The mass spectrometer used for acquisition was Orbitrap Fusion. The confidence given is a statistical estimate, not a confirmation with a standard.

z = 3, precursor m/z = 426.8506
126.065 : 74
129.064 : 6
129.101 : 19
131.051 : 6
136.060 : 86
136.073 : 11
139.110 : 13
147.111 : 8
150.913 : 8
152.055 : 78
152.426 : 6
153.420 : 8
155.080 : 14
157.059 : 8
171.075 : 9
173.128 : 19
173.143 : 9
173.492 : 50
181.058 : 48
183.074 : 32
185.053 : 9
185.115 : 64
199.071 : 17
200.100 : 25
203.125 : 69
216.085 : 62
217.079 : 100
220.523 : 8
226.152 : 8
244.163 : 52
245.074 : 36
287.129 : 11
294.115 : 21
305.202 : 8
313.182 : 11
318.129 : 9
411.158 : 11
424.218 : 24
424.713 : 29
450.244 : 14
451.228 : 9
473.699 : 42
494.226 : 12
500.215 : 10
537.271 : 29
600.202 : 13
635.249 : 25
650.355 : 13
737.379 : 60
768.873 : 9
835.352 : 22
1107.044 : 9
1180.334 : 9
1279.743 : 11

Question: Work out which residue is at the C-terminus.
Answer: K, that is, lysine.

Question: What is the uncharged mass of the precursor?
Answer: 1277.530 Da, calculated as (m/z − 1.00728) × 3.

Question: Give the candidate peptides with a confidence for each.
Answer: DEAQSLSHS[+79.9663]PK
Chance of being right: 95%

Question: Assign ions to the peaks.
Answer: 129.101 [y1-H2O], 147.111 [y1], 217.079 [a2], 226.152 [y2-H2O], 244.163 [y2], 245.074 [b2], 287.129 [internal AQS], 313.182 [y3-H3PO4], 318.129 [y5^2+], 411.158 [y3], 450.244 [y4-H3PO4], 473.699 [y8-NH3^2+], 537.271 [y5-H3PO4], 635.249 [y5], 650.355 [y6-H3PO4], 737.379 [y7-H3PO4], 835.352 [y7]